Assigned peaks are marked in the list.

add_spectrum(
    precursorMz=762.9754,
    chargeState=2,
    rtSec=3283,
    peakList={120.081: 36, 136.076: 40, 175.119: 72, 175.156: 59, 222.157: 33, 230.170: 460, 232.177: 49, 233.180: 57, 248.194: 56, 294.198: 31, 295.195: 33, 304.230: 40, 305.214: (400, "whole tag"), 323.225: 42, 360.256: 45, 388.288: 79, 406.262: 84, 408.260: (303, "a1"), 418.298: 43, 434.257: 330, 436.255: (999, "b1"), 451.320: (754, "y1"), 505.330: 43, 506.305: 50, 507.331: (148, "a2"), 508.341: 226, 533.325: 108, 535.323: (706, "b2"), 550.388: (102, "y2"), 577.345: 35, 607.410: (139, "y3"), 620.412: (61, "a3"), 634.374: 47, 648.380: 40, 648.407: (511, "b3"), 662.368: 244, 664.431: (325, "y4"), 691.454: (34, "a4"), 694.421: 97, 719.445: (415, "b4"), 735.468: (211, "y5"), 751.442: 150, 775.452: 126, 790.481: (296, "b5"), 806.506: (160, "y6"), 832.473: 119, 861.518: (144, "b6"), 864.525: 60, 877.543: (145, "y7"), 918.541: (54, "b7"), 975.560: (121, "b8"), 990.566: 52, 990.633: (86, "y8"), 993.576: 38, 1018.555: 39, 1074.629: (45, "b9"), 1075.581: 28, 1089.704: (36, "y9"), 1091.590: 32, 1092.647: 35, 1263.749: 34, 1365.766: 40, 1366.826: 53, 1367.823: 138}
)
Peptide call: (+304.21)-MVLAAAGGVK(+304.21)
Confidence in the match: very high
Other candidates: none in contention
Monoisotopic mass: 1523.9355 Da
Bonds covered: 9 of 9
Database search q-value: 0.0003
Protein's organism: Rattus norvegicus
Measured neutral mass: 1523.936 Da

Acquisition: Species of origin: Rattus norvegicus. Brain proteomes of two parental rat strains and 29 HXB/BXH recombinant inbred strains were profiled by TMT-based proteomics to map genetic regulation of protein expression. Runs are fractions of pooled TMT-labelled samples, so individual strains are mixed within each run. Digestion enzyme: trypsin. Fragmentation was carried out by HCD, with Orbitrap Fusion as the instrument.